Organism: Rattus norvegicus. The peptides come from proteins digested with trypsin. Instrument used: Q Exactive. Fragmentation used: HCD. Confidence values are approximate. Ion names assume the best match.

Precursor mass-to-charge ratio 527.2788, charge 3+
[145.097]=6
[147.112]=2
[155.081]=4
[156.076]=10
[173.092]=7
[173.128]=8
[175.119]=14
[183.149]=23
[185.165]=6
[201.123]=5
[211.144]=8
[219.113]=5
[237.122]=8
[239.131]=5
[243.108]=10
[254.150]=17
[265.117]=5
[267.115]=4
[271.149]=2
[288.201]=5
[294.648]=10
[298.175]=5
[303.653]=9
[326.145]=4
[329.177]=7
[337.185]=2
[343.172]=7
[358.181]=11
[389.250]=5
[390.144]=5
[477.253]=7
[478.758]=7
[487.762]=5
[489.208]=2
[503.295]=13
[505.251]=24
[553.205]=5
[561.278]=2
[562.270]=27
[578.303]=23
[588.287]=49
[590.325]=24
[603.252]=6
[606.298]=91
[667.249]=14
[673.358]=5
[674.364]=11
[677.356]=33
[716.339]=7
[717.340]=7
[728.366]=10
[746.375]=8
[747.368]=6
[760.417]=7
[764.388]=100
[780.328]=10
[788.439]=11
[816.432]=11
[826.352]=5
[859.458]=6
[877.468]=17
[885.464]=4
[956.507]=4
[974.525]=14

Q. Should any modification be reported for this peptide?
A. No modifications to list.

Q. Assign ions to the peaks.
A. 764.388: y7; 606.298: b5; 588.287: b5-H2O; 677.356: y6; 590.325: y5; 505.251: b4; 183.149: int(PL-CO); 578.303: a5; 877.468: y8; 175.119: y1; 974.525: y9; 503.295: y4; 816.432: b7; 358.181: b3; 788.439: a7; 294.648: b5-H2O^2; 303.653: b5^2; 746.375: y7-H2O; 211.144: int(PL); 173.128: int(LS-CO); 477.253: a4; 343.172: b6-H2O^2; 478.758: y9-H2O^2; 747.368: y7-NH3; 859.458: y8-H2O; 389.250: y3; 298.175: int(PLS); 201.123: int(LS); 487.762: y9^2; 288.201: y2; 885.464: b8-H2O; 956.507: y9-H2O; 271.149: b2

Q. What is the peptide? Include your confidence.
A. RNSFTPLSSSNTIR 0.99

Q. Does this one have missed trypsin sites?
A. Number missed: 1, directly after R1.